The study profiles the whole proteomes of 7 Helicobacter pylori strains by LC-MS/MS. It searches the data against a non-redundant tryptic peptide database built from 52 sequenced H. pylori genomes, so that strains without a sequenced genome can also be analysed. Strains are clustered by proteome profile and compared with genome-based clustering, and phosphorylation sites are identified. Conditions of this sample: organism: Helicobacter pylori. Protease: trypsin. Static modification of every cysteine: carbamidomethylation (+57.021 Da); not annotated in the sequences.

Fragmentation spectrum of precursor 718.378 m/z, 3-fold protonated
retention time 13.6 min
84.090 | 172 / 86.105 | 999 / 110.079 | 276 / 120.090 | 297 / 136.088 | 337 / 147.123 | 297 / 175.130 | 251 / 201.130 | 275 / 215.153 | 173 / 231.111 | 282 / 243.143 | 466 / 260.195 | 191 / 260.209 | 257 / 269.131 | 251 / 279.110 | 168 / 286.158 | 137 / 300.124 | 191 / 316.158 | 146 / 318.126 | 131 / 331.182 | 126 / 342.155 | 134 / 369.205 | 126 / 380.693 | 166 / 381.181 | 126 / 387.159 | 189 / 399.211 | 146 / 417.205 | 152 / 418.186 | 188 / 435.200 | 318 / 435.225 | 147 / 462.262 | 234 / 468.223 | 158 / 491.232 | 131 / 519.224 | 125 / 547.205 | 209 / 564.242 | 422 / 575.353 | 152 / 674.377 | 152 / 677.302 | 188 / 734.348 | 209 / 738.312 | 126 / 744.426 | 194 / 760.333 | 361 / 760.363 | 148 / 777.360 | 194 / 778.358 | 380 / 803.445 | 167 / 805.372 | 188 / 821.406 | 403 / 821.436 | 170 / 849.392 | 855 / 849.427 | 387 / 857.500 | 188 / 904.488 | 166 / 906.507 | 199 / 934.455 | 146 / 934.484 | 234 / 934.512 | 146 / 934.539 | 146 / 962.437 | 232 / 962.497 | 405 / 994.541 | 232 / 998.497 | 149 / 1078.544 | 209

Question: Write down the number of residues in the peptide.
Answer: The peptide is 19 residues long.

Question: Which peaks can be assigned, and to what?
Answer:
y2 260.195
internal STE 318.126
b6-18^2+ 380.693
b6-17^2+ 381.181
b3-17 418.186
b3 435.200
y4 462.262
b4-17 547.205
b4 564.242
y5 575.353
b5 677.302
b6-18 760.363
b6 778.358
y7 803.445
a7 821.406
b7 849.427
y8 904.488
a8 934.484
b8 962.497
y10 1078.544

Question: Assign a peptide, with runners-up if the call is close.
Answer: RYDELTALLSSTEVISDIK
Confidence in the match: confident

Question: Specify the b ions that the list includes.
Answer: b3, b4, b5, b6, b7 and b8.